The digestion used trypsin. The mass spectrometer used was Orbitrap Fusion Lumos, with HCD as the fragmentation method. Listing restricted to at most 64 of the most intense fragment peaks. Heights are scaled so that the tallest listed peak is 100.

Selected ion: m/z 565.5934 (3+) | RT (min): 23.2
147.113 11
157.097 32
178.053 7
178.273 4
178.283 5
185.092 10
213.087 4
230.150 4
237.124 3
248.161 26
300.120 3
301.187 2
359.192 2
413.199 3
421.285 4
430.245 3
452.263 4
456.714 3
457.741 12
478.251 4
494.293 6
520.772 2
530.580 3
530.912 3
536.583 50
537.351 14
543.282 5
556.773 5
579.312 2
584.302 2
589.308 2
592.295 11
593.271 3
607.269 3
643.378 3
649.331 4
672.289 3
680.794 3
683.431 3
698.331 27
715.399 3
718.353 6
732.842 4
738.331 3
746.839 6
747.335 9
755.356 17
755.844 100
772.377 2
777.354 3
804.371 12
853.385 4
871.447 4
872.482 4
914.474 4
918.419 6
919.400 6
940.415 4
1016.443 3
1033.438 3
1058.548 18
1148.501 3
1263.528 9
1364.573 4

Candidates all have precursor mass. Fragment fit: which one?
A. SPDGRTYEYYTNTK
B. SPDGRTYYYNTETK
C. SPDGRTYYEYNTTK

B
Matching b and y ions: 9 for A, 13 for B and 11 for C.

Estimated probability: 0.99
Fragment assignments: 147.113 = y1; 157.097 = a2; 185.092 = b2; 213.087 = internal-PD; 230.150 = y2-H2O; 248.161 = y2; 300.120 = b3; 359.192 = y3-H2O; 478.251 = y4; 536.583 = y13+++; 592.295 = y5; 698.331 = y11++; 738.331 = y6-NH3; 746.839 = y12-H2O++; 747.335 = y12-NH3++; 755.356 = y6; 755.844 = y12++; 777.354 = b7; 804.371 = y13++; 918.419 = y7; 940.415 = b8